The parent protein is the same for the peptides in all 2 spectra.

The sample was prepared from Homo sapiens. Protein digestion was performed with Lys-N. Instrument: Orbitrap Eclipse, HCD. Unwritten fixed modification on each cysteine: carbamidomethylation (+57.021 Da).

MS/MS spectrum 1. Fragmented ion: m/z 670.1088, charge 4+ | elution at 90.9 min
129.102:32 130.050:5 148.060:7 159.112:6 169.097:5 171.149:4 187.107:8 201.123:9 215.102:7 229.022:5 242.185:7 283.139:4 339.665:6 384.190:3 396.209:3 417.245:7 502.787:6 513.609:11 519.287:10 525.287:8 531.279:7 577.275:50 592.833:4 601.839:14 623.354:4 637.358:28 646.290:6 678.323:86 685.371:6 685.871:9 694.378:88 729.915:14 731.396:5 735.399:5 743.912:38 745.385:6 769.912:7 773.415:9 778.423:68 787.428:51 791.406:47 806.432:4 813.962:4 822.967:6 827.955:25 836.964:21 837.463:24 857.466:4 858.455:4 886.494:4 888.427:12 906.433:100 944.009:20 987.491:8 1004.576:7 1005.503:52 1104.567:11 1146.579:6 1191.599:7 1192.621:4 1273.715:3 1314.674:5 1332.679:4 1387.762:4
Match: KLTGMAFRVPTANVSVVDLTCRLE [0.99]
Fragment assignments:
130.050,y1-H2O
148.060,y1
159.112,int. VS-CO
169.097,int. VS-H2O
187.107,int. VS
215.102,int. VD
242.185,b2
339.665,y5 2+
396.209,y6 2+
417.245,y3
502.787,b9 2+
525.287,b15 3+
577.275,y4
592.833,b11-H2O 2+
601.839,b11 2+
637.358,b12 2+
678.323,y5
685.371,b13-H2O 2+
685.871,b13-NH3 2+
694.378,b13 2+
731.396,b7-H2O
735.399,b14-NH3 2+
743.912,b14 2+
778.423,b15-H2O 2+
787.428,b15 2+
791.406,y6
806.432,b22 3+
827.955,b16-H2O 2+
836.964,b16 2+
837.463,b16 2+ iso1
886.494,b17 2+
888.427,y7-H2O
906.433,y7
944.009,b18 2+
987.491,y8-H2O
1004.576,b9
1005.503,y8
1104.567,y9
1191.599,y10
1273.715,b12
1387.762,b13

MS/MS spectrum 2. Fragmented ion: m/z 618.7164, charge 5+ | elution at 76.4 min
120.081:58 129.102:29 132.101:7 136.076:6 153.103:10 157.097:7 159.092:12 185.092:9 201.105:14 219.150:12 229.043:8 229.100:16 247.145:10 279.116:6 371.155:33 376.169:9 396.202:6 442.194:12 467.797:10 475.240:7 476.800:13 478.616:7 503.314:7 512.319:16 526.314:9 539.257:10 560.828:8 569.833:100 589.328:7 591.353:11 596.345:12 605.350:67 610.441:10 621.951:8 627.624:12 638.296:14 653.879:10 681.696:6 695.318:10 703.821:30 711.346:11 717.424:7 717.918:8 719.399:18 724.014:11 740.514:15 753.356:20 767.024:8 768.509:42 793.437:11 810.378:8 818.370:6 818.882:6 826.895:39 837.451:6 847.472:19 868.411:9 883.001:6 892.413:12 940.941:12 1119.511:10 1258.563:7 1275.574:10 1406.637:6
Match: KRVIISAPSADAPMFVMGVNHEKYDNSL [0.99]
Fragment assignments:
120.081,immonium F
129.102,int. GV-CO
132.101,y1
136.076,immonium Y
157.097,int. GV
185.092,int. PS
201.105,int. PM-CO
219.150,int. FV-CO
229.100,int. PM
247.145,int. FV
279.116,int. MF
371.155,int. PSAD
376.169,int. PMF
442.194,int. PSADA
467.797,b9-H2O 2+
475.240,int. PMFV
476.800,b9 2+
503.314,b10-H2O 2+
512.319,b10 2+
560.828,b11-H2O 2+
569.833,b11 2+
596.345,b12-H2O 2+
605.350,b12 2+
610.441,b5
627.624,y16 3+
638.296,y11 2+
653.879,b13 2+
695.318,y12-NH3 2+
703.821,y12 2+
719.399,b14 2+
740.514,a7
753.356,y13 2+
768.509,b7
818.370,y14-NH3 2+
826.895,y14 2+
868.411,y7
892.413,y15 2+
940.941,y16 2+
1119.511,y9
1258.563,y11-NH3
1406.637,y12

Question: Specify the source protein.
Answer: Glyceraldehyde-3-phosphate dehydrogenase (GAPDH, P04406).

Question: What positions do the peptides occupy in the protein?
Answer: KRVIISAPSADAPMFVMGVNHEKYDNSL (117-144), KLTGMAFRVPTANVSVVDLTCRLE (227-250).

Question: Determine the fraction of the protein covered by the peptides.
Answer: Coverage by residue: 52 of 335 (16%).